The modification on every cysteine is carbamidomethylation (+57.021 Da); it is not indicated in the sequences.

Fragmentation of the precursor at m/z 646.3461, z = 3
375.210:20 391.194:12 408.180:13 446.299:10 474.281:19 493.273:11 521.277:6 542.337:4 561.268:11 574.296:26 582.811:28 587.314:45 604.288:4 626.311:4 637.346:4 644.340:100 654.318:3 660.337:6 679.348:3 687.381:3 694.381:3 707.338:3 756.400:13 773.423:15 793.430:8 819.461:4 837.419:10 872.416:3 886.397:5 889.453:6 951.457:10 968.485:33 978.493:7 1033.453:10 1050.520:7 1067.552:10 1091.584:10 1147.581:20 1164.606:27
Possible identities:
1. IFNVLGEPVD(-h2o)NLGPVDTR - 0.40
Annotated peaks:
- 391.194: y3
- 587.314: y5
- 644.340: y6
- 968.485: y9
- 1067.552: y10
- 1164.606: y11
- 582.811: y11^2
- 375.210: b3
- 773.423: b7
- 951.457: y9-NH3
- 1050.520: y10-NH3
- 1147.581: y11-NH3
- 574.296: y11-NH3^2
- 756.400: b7-NH3
- 521.277: PVD(-h2o)NL internal

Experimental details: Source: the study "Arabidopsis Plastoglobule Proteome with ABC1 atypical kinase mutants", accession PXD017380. Organism of origin: Arabidopsis thaliana. Conditions of this sample: strain: Col-0; time: 2.5 weeks growth; medium: soil, 16 hour photoperiod. Cleavage enzyme: trypsin. The instrument used was Q Exactive.